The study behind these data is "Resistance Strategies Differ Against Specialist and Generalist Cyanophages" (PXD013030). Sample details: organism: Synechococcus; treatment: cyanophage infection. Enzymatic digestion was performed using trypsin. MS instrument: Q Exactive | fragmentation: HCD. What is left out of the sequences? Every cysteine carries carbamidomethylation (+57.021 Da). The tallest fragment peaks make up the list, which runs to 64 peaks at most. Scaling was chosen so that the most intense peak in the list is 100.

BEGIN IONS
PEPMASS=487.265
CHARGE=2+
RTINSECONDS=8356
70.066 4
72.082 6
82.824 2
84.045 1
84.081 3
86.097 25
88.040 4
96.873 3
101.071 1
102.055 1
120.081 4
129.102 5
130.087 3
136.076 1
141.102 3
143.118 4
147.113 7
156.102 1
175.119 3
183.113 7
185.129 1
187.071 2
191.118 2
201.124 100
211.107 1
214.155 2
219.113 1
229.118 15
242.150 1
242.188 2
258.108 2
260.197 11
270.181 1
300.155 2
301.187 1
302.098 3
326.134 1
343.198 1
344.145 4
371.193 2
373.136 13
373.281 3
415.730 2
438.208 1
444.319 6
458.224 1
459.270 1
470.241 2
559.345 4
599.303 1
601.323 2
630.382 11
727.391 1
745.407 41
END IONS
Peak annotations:
147.113 → y1
260.197 → y2
373.281 → y3
444.319 → y4
559.345 → y5
630.382 → y6
745.407 → y7
229.118 → b2
344.145 → b3
129.102 → y1-H2O
130.087 → y1-NH3
242.188 → y2-H2O
727.391 → y7-H2O
211.107 → b2-H2O
326.134 → b3-H2O
88.040 → a1
201.124 → a2
185.129 → internal AI
187.071 → internal DA
258.108 → internal ADA
300.155 → internal LDA
302.098 → internal DAD
371.193 → internal ADAI
373.136 → internal DADA
84.081 → K-NH3 immonium
86.097 → L/I immonium
Possible peptides:
1. DLDADAILK - 99%
Modified residues: none
Calculated mass: 972.5128 Da
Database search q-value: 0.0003
Precursor neutral mass: 972.515 Da
Residues the ladder does not order: D1-L2